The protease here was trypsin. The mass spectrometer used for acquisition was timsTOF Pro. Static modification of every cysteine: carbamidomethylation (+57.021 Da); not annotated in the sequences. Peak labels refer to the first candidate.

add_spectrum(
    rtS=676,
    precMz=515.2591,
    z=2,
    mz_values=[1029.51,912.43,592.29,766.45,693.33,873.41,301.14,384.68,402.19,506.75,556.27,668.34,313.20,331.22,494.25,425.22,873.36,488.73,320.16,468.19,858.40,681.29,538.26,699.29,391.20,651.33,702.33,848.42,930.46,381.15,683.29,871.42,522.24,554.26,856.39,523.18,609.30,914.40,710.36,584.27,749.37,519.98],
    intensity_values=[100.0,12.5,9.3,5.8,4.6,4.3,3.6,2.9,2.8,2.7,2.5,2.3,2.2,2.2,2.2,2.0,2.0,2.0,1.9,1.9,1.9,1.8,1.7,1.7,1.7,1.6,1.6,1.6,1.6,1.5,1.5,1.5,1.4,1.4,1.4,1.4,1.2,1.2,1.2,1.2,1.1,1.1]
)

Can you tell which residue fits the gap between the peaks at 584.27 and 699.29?
The peaks are 115.02 apart, matching aspartate (D) with residue mass 115.03.

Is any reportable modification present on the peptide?
No modifications to list.

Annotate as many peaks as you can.
331.22 -> y2 +RR; 609.30 -> y4 +YD; 710.36 -> y5 +T; 873.41 -> y6 +Y; 930.46 -> y7 +G; 320.16 -> b3 +VGY; 584.27 -> b5 +TY; 699.29 -> b6 +D; 693.33 -> y5-NH3; 856.39 -> y6-NH3; 912.43 -> y7-H2O; 681.29 -> b6-H2O; 556.27 -> a5; 506.75 -> precursor-NH3(2+)

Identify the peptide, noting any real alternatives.
1. VGYTYDRR: 99%

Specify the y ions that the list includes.
y2, y4, y5, y6 and y7.

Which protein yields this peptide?
SusC/RagA family TonB-linked outer membrane protein (BKM63_17860, A0A1J7CGR4), residues 792 to 799; the same sequence is also encoded elsewhere (other genes: 1).

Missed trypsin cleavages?
Number missed: 1, directly after R7.